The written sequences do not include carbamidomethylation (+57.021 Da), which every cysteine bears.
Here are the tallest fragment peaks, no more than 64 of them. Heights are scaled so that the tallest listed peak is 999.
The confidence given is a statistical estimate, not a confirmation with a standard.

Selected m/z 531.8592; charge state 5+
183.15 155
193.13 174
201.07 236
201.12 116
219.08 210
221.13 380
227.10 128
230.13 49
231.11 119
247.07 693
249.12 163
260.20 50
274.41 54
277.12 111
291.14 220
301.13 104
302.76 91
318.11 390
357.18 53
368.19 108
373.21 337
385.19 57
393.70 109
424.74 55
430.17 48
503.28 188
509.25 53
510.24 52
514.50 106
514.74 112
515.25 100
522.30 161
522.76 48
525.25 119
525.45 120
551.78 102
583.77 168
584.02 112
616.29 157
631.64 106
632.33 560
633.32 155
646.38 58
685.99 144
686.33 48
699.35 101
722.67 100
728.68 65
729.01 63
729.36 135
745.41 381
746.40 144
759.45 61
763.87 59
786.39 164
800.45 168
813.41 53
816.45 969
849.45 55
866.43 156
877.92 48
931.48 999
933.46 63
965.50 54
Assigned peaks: 373.21 y3 +PEK, 616.29 y5 +NE, 866.43 y7 +HL, 965.50 y8 +V, 551.78 y9(2+) +H, 368.19 y9(3+), 699.35 y12(2+) +GTH, 763.87 y13(2+) +E, 813.41 y14(2+) +V, 877.92 y15(2+) +E, 728.68 y18(3+) +EYH
Proposed peptides: {"NPLFEYHEVEGTHHVHLNEPEK": "90%"}
Mods: none | Theoretical neutral mass: 2654.2514 Da | Bonds covered: 10 of 21 | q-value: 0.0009 | Source protein: SD17025p (Dmel\CG7632, Q9VP50) | Taxon: Drosophila melanogaster | Precursor neutral mass: 2654.260 Da | Residues whose order the peaks leave open: N1-F4, E5-H7, G11-H13, H16-L17, N18-E19, P20-K22

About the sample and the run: Material from Drosophila melanogaster was analysed. Experimental condition: material: flight muscle. Peptides were generated by digestion with trypsin. Acquisition details: instrument Q Exactive HF, fragmentation HCD.